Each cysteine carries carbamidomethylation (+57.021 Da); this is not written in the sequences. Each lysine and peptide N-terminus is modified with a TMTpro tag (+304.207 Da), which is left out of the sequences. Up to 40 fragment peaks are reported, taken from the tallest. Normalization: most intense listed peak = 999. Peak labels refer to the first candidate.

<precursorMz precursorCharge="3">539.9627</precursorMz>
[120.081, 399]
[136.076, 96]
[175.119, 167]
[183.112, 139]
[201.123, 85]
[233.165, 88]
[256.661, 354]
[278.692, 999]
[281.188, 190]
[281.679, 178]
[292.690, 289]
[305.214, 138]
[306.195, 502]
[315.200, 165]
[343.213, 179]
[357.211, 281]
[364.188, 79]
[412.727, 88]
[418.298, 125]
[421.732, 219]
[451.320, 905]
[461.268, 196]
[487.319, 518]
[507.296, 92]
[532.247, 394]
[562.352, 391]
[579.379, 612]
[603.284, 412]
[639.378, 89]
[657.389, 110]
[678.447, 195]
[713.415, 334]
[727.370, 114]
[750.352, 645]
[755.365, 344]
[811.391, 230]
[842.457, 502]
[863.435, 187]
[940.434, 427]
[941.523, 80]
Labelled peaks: {"y1 +K": 451.320, "y2 +Q": 579.379, "y3 +V": 678.447, "b1 +L": 418.298, "b4 +S[+79.9663]PE": 811.391, "b5 +E": 940.434, "y2-NH3": 562.352, "y2-NH3^2+": 281.679, "b2-H3PO4": 487.319, "b4-H3PO4": 713.415, "b5-H3PO4": 842.457, "b6-H3PO4": 941.523, "whole tag": 305.214}
Best candidate: LS[+79.9663]PEEVQK
How sure: 99%
Modified residues: phosphorylation on S2
Theoretical neutral mass: 1616.8672 Da
Mass error: -0.6 ppm
Explained intensity: 40%

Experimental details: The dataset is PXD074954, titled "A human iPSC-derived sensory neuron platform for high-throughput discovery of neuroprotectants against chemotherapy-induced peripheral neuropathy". Species: Homo sapiens. Sample details: run type: fraction series; extract: Fe-NTA phosphopeptide enrichment; fraction: 4. The digest was prepared with trypsin. Mass spectrometer Orbitrap Ascend, fragmentation HCD.